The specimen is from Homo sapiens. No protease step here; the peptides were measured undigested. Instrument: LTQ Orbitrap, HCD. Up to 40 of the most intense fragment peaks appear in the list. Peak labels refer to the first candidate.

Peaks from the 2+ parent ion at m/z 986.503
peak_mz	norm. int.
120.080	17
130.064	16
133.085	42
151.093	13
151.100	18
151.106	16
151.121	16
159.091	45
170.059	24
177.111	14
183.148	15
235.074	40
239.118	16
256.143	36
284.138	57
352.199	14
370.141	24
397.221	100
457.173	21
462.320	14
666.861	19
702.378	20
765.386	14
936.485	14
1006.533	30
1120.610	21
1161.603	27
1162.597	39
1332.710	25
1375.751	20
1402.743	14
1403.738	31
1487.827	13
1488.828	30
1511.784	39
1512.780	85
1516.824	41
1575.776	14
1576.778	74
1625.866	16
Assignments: F immonium at 120.080 | W immonium at 159.091 | a2 at 256.143 | b2 at 284.138 | y3 at 370.141 | b3 at 397.221 | y4 at 457.173 | b10 at 1161.603 | b10 iso1 at 1162.597 | b13 at 1402.743 | y15-CH4SO at 1511.784 | y15 at 1575.776
Candidates:
1. WPIPGERIPDVAALSM(ox)GF	probable
Elemental formula: C91H138N22O25S
Calculated monoisotopic mass: 1970.9924 Da
From protein: Renin receptor (ATP6AP2, O75787)
Neutral mass: 1970.991 Da
Order not shown by the fragments: W1-P2, P4-D10, V11-A13, M16-F18